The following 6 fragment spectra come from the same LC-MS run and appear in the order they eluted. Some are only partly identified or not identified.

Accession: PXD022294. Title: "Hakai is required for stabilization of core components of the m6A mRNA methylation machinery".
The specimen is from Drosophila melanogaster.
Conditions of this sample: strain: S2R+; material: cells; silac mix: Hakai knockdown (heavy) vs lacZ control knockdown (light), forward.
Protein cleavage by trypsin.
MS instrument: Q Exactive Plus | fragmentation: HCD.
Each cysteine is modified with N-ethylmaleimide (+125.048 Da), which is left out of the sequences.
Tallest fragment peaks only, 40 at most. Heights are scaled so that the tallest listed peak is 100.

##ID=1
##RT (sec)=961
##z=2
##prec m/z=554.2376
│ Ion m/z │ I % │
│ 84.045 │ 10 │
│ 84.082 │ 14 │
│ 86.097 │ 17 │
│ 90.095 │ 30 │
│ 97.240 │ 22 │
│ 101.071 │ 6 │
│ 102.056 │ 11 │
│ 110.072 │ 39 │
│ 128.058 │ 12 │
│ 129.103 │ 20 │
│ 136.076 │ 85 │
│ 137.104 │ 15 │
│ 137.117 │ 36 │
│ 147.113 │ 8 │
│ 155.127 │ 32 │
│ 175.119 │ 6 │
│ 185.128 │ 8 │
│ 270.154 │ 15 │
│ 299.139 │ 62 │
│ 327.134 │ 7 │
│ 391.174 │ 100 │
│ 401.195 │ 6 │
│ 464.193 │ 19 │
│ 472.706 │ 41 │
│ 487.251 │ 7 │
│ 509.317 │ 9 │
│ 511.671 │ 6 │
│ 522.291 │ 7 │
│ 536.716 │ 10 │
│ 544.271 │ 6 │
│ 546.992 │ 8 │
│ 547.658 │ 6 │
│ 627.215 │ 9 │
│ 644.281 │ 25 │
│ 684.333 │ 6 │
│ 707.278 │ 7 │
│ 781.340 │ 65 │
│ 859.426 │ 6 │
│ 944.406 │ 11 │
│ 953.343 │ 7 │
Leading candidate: YYHNEMDK[+8.0142]
Confidence: confident, 99%
Modifications: a heavy SILAC label on K8
Annotation:
155.127	y1
270.154	y2
401.195	y3
644.281	y5
781.340	y6
391.174	y6(2+)
944.406	y7
472.706	y7(2+)
327.134	b2
464.193	b3
707.278	b5
953.343	b7
137.117	y1-18
299.139	a2
84.045	imm. E-18
102.056	imm. E
110.072	imm. H
136.076	imm. Y

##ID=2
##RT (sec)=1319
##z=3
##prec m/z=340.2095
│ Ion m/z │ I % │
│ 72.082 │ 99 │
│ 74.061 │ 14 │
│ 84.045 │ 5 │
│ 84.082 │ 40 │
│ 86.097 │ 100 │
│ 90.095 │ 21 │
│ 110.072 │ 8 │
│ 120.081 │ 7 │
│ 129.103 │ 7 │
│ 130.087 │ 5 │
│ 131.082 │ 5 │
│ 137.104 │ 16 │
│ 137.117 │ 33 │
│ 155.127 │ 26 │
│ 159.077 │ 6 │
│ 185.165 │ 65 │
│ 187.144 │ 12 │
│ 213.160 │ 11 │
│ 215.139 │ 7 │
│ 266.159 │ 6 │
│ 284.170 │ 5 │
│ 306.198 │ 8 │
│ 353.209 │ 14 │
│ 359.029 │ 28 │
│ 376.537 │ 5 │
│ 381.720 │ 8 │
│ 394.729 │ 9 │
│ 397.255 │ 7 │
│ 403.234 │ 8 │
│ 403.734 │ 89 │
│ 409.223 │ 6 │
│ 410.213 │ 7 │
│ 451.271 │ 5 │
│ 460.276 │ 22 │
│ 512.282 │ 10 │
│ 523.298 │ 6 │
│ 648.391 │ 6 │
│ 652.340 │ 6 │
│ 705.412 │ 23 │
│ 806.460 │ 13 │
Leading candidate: VITGK[+8.0142]DIEK[+8.0142]
Confidence: confident, 99%
Modifications: a heavy SILAC label on K5 and a heavy SILAC label on K9
Annotation:
155.127	y1
284.170	y2
397.255	y3
512.282	y4
648.391	y5
705.412	y6
353.209	y6(2+)
806.460	y7
403.734	y7(2+)
460.276	y8(2+)
213.160	b2
137.117	y1-18
266.159	y2-18
394.729	y7-18(2+)
451.271	y8-18(2+)
185.165	a2
131.082	internal TG-28
159.077	internal TG
187.144	internal IT-28
215.139	internal IT
410.213	internal TGK[+8.0142]D
72.082	imm. V
74.061	imm. T
84.045	imm. E-18
86.097	imm. L/I

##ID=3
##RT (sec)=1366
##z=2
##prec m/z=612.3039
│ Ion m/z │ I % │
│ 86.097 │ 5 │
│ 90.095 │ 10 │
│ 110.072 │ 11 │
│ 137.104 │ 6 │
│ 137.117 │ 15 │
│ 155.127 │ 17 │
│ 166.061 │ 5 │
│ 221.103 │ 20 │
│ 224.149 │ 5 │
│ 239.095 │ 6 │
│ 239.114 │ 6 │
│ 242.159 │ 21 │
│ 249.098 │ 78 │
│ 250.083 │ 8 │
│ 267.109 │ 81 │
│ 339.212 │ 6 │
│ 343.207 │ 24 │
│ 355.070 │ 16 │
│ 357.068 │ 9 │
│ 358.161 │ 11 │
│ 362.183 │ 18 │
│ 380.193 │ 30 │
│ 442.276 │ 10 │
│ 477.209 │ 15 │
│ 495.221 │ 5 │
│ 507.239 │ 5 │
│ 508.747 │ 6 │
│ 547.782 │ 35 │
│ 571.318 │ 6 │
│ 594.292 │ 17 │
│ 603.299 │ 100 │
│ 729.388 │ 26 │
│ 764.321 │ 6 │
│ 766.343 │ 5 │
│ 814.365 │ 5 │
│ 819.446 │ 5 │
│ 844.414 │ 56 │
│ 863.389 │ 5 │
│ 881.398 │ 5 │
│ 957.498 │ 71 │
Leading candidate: EHLDGTEVTSK[+8.0142]
Confidence: confident, 99%
Modifications: a heavy SILAC label on K11
Annotation:
155.127	y1
242.159	y2
343.207	y3
442.276	y4
571.318	y5
729.388	y7
844.414	y8
957.498	y9
547.782	y10(2+)
267.109	b2
380.193	b3
495.221	b4
881.398	b8
137.117	y1-18
224.149	y2-18
249.098	b2-18
362.183	b3-18
477.209	b4-18
764.321	b7-18
863.389	b8-18
239.114	a2
603.299	parent-18(2+)
86.097	imm. L/I
110.072	imm. H

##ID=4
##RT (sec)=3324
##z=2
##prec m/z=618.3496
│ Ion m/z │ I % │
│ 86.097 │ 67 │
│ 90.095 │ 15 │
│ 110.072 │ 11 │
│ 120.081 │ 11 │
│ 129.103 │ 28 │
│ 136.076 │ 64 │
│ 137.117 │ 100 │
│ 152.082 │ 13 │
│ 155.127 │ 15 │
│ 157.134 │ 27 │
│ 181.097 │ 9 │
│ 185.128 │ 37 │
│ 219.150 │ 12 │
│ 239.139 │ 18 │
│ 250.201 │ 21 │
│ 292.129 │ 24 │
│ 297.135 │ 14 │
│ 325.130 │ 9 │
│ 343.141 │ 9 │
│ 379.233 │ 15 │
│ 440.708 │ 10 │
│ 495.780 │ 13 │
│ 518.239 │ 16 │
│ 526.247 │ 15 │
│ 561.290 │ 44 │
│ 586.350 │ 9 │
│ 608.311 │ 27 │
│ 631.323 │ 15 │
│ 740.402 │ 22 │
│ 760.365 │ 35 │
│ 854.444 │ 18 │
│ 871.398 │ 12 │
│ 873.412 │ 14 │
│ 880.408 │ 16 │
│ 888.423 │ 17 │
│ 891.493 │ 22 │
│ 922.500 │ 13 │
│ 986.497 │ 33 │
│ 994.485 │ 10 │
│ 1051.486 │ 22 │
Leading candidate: LK[+8.0142]LEEEIM[+15.9949]AK[+8.0142]
Confidence: tentative, 55%
Competing matches: anything else (tentative, 45%)
Annotation:
155.127	y1
873.412	y7
986.497	y8
250.201	b2
137.117	y1-18
922.500	y8-64
586.350	parent-64(2+)
86.097	imm. L/I

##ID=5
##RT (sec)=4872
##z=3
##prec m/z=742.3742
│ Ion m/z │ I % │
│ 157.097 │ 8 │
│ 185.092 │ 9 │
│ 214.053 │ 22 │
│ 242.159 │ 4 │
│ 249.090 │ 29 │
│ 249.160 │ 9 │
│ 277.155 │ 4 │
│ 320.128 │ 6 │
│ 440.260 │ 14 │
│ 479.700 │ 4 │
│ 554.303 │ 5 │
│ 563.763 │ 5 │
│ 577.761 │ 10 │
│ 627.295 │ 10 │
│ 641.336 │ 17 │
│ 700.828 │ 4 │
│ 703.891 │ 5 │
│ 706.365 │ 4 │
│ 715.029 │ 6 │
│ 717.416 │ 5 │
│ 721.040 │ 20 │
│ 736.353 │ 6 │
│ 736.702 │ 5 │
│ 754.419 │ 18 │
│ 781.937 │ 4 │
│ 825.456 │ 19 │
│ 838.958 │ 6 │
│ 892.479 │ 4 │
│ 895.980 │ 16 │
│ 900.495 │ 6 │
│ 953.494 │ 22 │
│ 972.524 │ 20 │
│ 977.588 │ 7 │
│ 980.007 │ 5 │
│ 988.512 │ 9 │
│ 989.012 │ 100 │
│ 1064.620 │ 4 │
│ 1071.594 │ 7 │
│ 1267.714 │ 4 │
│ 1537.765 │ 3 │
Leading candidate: TM[+15.9949]ADNNER[+10.0083]PVVFALSNPTSK[+8.0142]
Confidence: confident, 99%
Modifications: oxidation on M2, a heavy SILAC label on R8 and a heavy SILAC label on K20
Annotation:
242.159	y2
440.260	y4
554.303	y5
641.336	y6
754.419	y7
825.456	y8
972.524	y9
1071.594	y10
1267.714	y12
717.416	y13(2+)
781.937	y14(2+)
838.958	y15(2+)
895.980	y16(2+)
953.494	y17(2+)
989.012	y18(2+)
249.090	b2
320.128	b3
479.700	b8(2+)
577.761	b10(2+)
627.295	b11(2+)
700.828	b12(2+)
736.353	b13(2+)
980.007	y18-18(2+)
185.092	b2-64
721.040	parent-64(3+)
736.702	parent-17(3+)

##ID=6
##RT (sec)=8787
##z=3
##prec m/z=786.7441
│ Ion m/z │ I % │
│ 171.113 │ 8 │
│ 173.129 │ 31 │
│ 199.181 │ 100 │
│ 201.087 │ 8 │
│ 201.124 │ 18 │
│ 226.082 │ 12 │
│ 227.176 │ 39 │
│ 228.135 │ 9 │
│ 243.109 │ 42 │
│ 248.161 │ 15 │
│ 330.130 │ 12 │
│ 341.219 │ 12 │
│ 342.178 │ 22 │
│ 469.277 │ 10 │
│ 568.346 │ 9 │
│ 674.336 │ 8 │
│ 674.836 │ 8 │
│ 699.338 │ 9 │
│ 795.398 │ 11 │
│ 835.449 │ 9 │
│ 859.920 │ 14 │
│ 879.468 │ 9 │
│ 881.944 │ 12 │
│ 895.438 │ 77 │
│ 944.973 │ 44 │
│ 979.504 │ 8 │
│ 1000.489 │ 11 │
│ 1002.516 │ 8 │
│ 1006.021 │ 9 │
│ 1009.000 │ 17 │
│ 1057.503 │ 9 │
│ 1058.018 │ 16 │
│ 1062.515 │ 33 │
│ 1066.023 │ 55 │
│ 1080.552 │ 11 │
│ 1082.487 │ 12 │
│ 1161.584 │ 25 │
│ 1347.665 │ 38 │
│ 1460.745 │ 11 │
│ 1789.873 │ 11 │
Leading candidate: LINQVAEEIWVCEKETVTK with an M+1 precursor
Confidence: confident, 99%
Modifications: only the fixed ones
Annotation:
248.161	y2
1062.515	y8
1161.584	y9
1347.665	y10
674.336	y10(2+)
1460.745	y11
795.398	y12(2+)
859.920	y13(2+)
1789.873	y14
895.438	y14(2+)
944.973	y15(2+)
1009.000	y16(2+)
1066.023	y17(2+)
227.176	b2
341.219	b3
469.277	b4
568.346	b5
1000.489	y16-17(2+)
1057.503	y17-17(2+)
881.944	b14-18(2+)
199.181	a2
171.113	internal VA
173.129	internal TV-28
201.087	internal AE
201.124	internal TV
228.135	internal IN
243.109	internal NQ
330.130	internal AEE
342.178	internal NQV
674.836	y10(2+) 13C